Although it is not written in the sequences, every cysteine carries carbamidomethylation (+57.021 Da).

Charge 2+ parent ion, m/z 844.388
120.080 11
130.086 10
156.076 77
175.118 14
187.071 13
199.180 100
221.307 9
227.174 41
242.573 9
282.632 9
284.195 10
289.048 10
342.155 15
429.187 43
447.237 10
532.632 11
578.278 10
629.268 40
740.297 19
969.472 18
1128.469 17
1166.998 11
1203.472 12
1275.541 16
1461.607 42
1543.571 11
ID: LIGEFDQQQAESWH 99%
Calculated mass: 1686.7638 Da | Intensity explained: 76% | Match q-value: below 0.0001 | Protein match: RNA polymerase II elongation factor ELL2 (Ell2, Q3UKU1) | Location: 626-639 | Organism: Mus musculus | Residues whose order the peaks leave open: D6-Q9, A10-E11
Fragment annotation:
120.080: imm F
156.076: y1
187.071: int. GE
199.180: a2
227.174: b2
284.195: b3
342.155: y2
429.187: y3
629.268: y5
740.297: y6-NH3
1128.469: y9
1275.541: y10
1461.607: y12

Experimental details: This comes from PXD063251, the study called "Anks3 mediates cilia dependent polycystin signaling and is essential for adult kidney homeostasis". This one is from Mus musculus. The study asks how Anks3 mediates cilia-dependent polycystin signaling in the kidney. Anks3 was immunoprecipitated from primary kidney cell cultures of an inducible Pkd1 conditional mouse line, with (Pkd1 knockout) or without (wild type) in vitro doxycycline induction, three mice each. The Anks3 interactors and phosphorylation changes were compared by label-free proteomics. enzyme=trypsin. Mass spectrometer used: Q Exactive Plus.